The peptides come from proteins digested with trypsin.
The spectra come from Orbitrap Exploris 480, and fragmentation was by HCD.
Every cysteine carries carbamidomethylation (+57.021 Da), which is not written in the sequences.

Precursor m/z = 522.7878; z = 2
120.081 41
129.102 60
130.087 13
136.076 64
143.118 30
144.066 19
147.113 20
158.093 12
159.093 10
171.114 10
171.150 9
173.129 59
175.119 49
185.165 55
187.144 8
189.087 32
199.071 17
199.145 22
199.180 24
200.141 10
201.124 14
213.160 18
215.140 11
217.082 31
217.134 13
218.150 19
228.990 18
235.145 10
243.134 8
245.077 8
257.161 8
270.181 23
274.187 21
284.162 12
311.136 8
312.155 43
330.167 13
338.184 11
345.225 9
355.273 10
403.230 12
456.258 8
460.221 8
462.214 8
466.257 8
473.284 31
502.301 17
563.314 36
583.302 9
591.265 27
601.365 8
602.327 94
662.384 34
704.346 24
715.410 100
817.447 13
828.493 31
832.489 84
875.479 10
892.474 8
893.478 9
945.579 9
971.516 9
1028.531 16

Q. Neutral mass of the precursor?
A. Neutral mass: 1043.561 Da; formula: (m/z − 1.00728) × 2.

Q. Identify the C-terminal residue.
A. Arginine, i.e. R.

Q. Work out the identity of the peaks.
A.
| m/z | ion |
|---|---|
| 158.093 | y1-NH3 |
| 175.119 | y1 |
| 189.087 | a2 |
| 199.071 | b2-H2O |
| 217.082 | b2 |
| 257.161 | y2-NH3 |
| 274.187 | y2 |
| 312.155 | b3-H2O |
| 330.167 | b3 |
| 345.225 | y3 |
| 456.258 | y4-NH3 |
| 473.284 | y4 |
| 602.327 | y5 |
| 715.410 | y6 |
| 828.493 | y7 |

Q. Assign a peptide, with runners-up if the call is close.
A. DTLLEQAVR
Confidence: almost certain
Alternative assignments: none in contention
Further peaks fit a co-eluting peptide: VLGLVTSVTR [z=2] - b2 213.160, b3 270.181, y5 563.314, y6 662.384, y8 832.489, y9 945.579